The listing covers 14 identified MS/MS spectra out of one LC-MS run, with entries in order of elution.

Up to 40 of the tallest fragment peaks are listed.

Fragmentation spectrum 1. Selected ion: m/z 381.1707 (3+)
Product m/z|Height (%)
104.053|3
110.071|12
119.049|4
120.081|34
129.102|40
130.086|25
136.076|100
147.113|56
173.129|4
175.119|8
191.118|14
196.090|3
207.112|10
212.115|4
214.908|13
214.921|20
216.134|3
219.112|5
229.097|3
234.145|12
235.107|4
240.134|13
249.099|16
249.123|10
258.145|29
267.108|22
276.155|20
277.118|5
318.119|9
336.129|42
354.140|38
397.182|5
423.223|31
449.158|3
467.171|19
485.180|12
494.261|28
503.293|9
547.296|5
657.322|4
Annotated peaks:
104.05,imm(M)
110.07,imm(H)
120.08,imm(F)
129.10,y1-H2O+
130.09,y1-NH3+
136.08,imm(Y)
147.11,y1+
191.12,internal AF-CO
207.11,internal YA-CO
212.12,y3++
219.11,internal AF
235.11,internal YA
249.10,b2-H2O+
249.12,internal FE-CO
258.15,y2-H2O+
267.11,b2+
276.16,y2+
277.12,internal FE
336.13,b3-H2O+
354.14,b3+
423.22,y3+
467.17,b4-H2O+
485.18,b4+
494.26,y4+
657.32,y5+
Top candidate: EHSMYAFEK
Match confidence: high
Molecular formula: C51H72N12O16S; Mass error: -0.6 ppm; Precursor neutral mass: 1140.490 Da

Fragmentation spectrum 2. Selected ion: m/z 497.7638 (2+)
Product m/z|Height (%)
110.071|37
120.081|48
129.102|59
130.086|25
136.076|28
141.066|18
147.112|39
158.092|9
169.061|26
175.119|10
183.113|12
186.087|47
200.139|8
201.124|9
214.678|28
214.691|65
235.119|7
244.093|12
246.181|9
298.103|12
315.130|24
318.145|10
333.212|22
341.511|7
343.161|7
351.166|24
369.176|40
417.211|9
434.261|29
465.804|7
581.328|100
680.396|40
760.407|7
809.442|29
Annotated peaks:
120.08,imm(F)
129.10,y1-H2O+
130.09,y1-NH3+
147.11,y1+
158.09,a2+
169.06,b2-NH3+
186.09,b2+
244.09,internal NE
246.18,y2+
298.10,b3-NH3+
315.13,b3+
333.21,y3+
343.16,internal NEV
434.26,y4+
581.33,y5+
680.40,y6+
809.44,y7+
Top candidate: ANEVFTSVK
Match confidence: high
Molecular formula: C44H71N11O15; Mass error: -0.1 ppm; Precursor neutral mass: 993.513 Da

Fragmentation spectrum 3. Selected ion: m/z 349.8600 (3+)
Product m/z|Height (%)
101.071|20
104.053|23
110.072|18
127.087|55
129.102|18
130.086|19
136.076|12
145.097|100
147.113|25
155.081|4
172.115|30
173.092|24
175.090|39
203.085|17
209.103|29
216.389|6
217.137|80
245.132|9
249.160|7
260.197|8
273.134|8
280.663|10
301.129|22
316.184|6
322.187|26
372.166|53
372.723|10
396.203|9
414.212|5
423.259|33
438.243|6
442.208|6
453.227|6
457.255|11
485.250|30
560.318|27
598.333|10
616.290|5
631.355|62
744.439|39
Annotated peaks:
104.05,imm(M)
110.07,imm(H)
129.10,y1-H2O+
130.09,y1-NH3+
136.08,imm(Y)
145.10,a2+
147.11,y1+
155.08,b2-H2O+
173.09,b2+
260.20,y2+
316.18,y5++
322.19,internal HAL
372.17,internal YHA
372.72,y6++
414.21,internal LYH
438.24,y7++
485.25,internal LYHA
631.36,y5+
744.44,y6+
Top candidate: ATMLYHALK
Match confidence: high
Molecular formula: C48H78N12O12S; Mass error: -0.1 ppm; Precursor neutral mass: 1046.558 Da

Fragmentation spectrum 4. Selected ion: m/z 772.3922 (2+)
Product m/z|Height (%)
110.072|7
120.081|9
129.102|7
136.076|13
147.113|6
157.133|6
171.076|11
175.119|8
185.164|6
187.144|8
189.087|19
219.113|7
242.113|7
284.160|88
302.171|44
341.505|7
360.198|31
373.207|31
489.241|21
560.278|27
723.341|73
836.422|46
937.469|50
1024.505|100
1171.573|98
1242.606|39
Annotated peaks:
120.08,imm(F)
136.08,imm(Y)
171.08,b2-H2O+
175.12,y1+
189.09,b2+
219.11,internal AF
284.16,b3-H2O+
302.17,b3+
360.20,y3+
373.21,b4+
489.24,y4+
560.28,y5+
723.34,y6+
836.42,y7+
937.47,y8+
1024.51,y9+
1171.57,y10+
1242.61,y11+
Top candidate: STLAFSTLYAEGQR
Match confidence: high
Molecular formula: C68H106N18O23; Mass error: +1.3 ppm; Precursor neutral mass: 1542.770 Da

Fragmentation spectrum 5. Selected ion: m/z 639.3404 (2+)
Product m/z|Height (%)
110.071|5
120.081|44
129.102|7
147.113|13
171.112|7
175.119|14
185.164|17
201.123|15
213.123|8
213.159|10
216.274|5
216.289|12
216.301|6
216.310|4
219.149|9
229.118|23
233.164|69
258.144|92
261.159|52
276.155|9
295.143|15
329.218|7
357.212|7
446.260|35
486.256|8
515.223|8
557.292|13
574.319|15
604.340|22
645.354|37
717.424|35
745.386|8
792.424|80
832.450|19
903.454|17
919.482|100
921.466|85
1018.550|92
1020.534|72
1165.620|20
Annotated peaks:
120.08,imm(F)
129.10,y1-H2O+
147.11,y1+
171.11,internal GI
185.16,internal IV-CO
201.12,internal VE-CO
213.16,internal IV
229.12,internal VE
258.14,b3+
276.16,y2+
329.22,a4+
357.21,b4+
446.26,y4+
486.26,b5+
557.29,y5-NH3+
574.32,y5+
645.35,y6+
792.42,y7+
903.45,y8-H2O+
921.47,y8+
1020.53,y9+
Top candidate: SGIVEFAQGLEK
Match confidence: high
Molecular formula: C57H92N14O19; Mass error: -0.1 ppm; Precursor neutral mass: 1276.666 Da

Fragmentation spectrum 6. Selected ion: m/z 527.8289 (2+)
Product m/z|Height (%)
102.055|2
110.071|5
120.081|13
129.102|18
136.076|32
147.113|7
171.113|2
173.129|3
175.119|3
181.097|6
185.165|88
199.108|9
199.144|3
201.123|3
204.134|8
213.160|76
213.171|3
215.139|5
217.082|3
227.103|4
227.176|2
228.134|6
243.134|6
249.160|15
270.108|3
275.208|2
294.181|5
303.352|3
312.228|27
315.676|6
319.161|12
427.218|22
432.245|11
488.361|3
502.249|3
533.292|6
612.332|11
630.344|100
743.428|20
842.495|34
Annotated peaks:
129.10,y1-H2O+
147.11,y1+
171.11,internal PT-CO
181.10,internal PT-H2O
185.17,a2+
199.11,internal PT
199.14,internal VV
204.13,y2+
213.16,b2+
215.14,internal TL
312.23,b3+
315.68,y6++
319.16,y3+
427.22,internal PTLD
432.25,y4+
533.29,y5+
612.33,y6-H2O+
630.34,y6+
743.43,y7+
842.50,y8+
Top candidate: LVVIPTLDGK
Match confidence: high
Molecular formula: C49H87N11O14; Mass error: -0.1 ppm; Precursor neutral mass: 1053.643 Da

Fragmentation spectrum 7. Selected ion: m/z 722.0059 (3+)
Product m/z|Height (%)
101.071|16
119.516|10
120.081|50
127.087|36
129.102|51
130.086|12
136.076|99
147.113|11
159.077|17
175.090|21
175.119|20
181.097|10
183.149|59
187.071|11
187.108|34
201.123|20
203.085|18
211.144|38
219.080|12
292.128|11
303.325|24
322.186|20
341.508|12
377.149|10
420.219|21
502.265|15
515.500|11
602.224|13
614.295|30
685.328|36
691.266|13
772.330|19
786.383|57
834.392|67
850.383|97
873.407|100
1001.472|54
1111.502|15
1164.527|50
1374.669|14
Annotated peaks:
101.07,imm(Q)
120.08,imm(F)
136.08,imm(Y)
159.08,a2+
175.12,y1+
183.15,internal PI-CO
187.07,b2+
211.14,internal PI
219.08,internal M[Oxidation]A
292.13,internal YQ
322.19,y2+
377.15,internal GTM[Oxidation]A
502.27,internal PIYQ
602.22,b6-H2O+
614.30,y4+
685.33,y5+
691.27,b7+
772.33,b8-H2O+
786.38,y6+
873.41,y7+
1001.47,y8+
1164.53,y9+
1374.67,y11+
Top candidate: DAQGTM[Oxidation]AVPIYQSTAYEFR
Match confidence: high
Molecular formula: C95H142N24O32S; Mass error: +0.7 ppm; Precursor neutral mass: 2162.996 Da

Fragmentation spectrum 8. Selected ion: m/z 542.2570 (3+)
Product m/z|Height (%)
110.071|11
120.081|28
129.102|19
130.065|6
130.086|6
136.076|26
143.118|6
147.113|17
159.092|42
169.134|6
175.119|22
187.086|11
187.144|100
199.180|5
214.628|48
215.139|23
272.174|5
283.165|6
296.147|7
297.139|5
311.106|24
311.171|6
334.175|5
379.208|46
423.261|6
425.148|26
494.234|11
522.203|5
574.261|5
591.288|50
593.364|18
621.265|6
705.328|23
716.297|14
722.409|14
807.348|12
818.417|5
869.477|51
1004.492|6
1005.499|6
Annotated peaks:
120.08,imm(F)
136.08,imm(Y)
159.09,imm(W)
175.12,y1+
296.15,y5++
311.11,b2+
311.17,internal NPV
379.21,y3+
425.15,b3+
494.23,y4+
522.20,b4+
574.26,y5-NH3+
591.29,y5+
621.27,b5+
705.33,y6+
807.35,b6+
818.42,y7+
1004.49,y8+
1005.50,y8+ isotope
Top candidate: M[Oxidation]YNPVWINPDGFR
Match confidence: high
Molecular formula: C75H105N19O20S; Mass error: -0.8 ppm; Precursor neutral mass: 1623.749 Da

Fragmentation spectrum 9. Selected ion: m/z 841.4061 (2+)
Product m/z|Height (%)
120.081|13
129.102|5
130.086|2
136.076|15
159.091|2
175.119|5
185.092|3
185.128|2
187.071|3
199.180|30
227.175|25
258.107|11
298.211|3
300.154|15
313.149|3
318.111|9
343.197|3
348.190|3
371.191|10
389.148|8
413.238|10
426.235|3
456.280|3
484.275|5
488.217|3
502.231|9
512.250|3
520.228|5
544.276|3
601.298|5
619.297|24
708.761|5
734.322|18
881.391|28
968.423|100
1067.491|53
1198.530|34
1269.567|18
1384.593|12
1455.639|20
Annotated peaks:
120.08,imm(F)
175.12,y1+
185.13,internal LA
187.07,internal AD
199.18,a2+
227.18,b2+
258.11,internal ADA
298.21,b3+
300.15,internal LAD
318.11,internal DAM
371.19,internal LADA
389.15,internal ADAM
413.24,b4+
456.28,a5+
484.28,b5+
520.23,y4+
619.30,y5+
734.32,y6+
881.39,y7+
968.42,y8+
1067.49,y9+
1198.53,y10+
1269.57,y11+
1384.59,y12+
1455.64,y13+
Top candidate: LLADAMVSFDVNC[Carbamidomethyl]AR
Match confidence: high
Molecular formula: C71H116N20O23S2; Mass error: +0.8 ppm; Precursor neutral mass: 1680.798 Da

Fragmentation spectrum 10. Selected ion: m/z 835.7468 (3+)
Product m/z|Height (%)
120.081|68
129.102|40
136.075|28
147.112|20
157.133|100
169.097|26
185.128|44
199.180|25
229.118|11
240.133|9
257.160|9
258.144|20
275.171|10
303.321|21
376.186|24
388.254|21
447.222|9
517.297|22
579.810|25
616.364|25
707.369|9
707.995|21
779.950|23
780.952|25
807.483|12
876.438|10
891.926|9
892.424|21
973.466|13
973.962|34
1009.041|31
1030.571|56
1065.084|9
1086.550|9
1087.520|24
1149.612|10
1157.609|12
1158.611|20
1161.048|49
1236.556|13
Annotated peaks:
120.08,imm(F)
129.10,y1-H2O+
136.08,imm(Y)
147.11,y1+
157.13,a2+
185.13,b2+
229.12,internal DL
257.16,y2-H2O+
258.14,y2-NH3+
275.17,y2+
376.19,internal IFD
388.25,y3+
447.22,b4+
517.30,y4+
616.36,y5+
891.93,y15++
973.47,y16++
1087.52,y18++
1149.61,y10+
1161.05,y19++
Top candidate: AIFDLYC[Carbamidomethyl]TDEKGSEFIVELQK
Match confidence: high
Molecular formula: C113H173N25O37S; Mass error: +1.6 ppm; Precursor neutral mass: 2504.219 Da

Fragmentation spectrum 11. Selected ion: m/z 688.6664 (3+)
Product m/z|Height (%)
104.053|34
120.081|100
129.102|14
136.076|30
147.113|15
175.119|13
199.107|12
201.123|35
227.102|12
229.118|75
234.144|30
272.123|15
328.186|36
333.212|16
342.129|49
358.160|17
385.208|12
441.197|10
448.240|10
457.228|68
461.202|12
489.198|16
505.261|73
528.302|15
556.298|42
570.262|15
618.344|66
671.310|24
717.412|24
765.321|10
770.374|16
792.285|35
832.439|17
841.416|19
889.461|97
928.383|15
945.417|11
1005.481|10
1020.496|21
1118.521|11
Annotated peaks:
104.05,imm(M)
129.10,y1-H2O+
136.08,imm(Y)
147.11,y1+
201.12,a2+
229.12,b2+
272.12,internal GDV
328.19,b3+
342.13,internal PED
358.16,internal EVE
385.21,internal GDVI
441.20,internal VPED
457.23,b4+
528.30,a5+
556.30,b5+
Top candidate: VEVEVPEDYMGDVIGDVAK
Match confidence: fairly high
Molecular formula: C90H142N20O33S; Mass error: +0.2 ppm; Precursor neutral mass: 2062.977 Da

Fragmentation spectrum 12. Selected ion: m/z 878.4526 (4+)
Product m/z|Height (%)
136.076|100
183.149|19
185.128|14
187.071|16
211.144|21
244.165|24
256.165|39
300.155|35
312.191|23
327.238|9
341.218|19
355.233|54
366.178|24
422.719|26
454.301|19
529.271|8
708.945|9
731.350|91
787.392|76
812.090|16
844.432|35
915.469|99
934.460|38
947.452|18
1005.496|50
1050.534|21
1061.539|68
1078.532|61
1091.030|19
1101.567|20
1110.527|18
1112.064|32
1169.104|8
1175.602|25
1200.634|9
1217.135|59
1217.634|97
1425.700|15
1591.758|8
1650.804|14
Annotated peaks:
136.08,imm(Y)
183.15,internal PI-CO
185.13,internal AI
211.14,internal PI
256.17,internal AIA
312.19,internal PIT
366.18,b7++
422.72,b8++
529.27,b5+
731.35,b7+
844.43,b8+
915.47,b9+
1050.53,a10+
1061.54,y19++
1078.53,b10+
1091.03,b20-NH3++
1101.57,y10+
1112.06,y20++
1200.63,y11+
1217.14,y22++
1217.63,y22++ isotope
Top candidate: RASVDMAIAYPITPQSEVMHLVGDIYAQGHIK
Match confidence: fairly high
Molecular formula: C156H248N42O46S2; Mass error: +0.4 ppm; Precursor neutral mass: 3509.781 Da

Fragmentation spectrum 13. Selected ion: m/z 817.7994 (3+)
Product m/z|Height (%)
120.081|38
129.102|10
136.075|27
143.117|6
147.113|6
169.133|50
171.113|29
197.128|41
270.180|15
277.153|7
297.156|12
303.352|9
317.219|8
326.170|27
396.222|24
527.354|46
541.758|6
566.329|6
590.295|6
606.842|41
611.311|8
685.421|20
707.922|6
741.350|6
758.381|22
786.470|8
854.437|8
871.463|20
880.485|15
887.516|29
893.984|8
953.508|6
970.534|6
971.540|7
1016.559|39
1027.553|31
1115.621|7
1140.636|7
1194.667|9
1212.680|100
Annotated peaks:
120.08,imm(F)
129.10,y1-H2O+
143.12,a2+
147.11,y1+
169.13,internal VP-CO
171.11,b2+
197.13,internal VP
270.18,b3+
317.22,y3+
326.17,internal PVE
527.35,y5+
606.84,y12++
685.42,y7+
786.47,y8+
887.52,y9+
1016.56,y10+
1115.62,y11+
1194.67,y12-H2O+
1212.68,y12+
Top candidate: VAVPGQVTNFLIPVETTGTPIGLK
Match confidence: fairly high
Molecular formula: C113H187N27O33; Mass error: -0.9 ppm; Precursor neutral mass: 2450.376 Da

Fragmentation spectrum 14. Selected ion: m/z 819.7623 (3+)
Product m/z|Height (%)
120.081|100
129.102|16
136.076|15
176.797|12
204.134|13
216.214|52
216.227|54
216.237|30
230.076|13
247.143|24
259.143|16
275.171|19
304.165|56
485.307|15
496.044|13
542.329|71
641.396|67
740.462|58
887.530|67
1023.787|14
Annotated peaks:
120.08,imm(F)
129.10,a2+
136.08,imm(Y)
204.13,y2+
230.08,internal DN
247.14,internal VF
275.17,y3+
304.17,b3+
485.31,y5+
542.33,y6+
641.40,y7+
740.46,y8+
887.53,y9+
Top candidate: GVFISPYSTEFDNIFVVGPIAGK
Match confidence: fairly high
Molecular formula: C117H173N25O33; Mass error: +0.9 ppm; Precursor neutral mass: 2456.265 Da

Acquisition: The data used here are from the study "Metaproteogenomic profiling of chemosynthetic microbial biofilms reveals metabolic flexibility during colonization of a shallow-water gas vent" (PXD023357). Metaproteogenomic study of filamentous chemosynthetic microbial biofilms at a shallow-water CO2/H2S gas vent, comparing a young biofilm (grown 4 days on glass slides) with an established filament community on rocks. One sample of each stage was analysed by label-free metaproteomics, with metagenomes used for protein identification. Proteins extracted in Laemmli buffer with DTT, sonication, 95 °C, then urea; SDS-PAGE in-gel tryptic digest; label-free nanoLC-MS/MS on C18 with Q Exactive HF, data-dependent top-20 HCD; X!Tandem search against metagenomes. Conditions of this sample: organism: microbial mat metagenome (Epsilon- and Gammaproteobacteria); material: filamentous microbial biofilm; setting: shallow-water marine gas vent, about 3 m depth; extract: total protein, Laemmli buffer and urea, in-gel trypsin digest; method: label-free nanoLC-MS/MS, C18, Q Exactive HF, data-dependent acquisition. Digested with trypsin.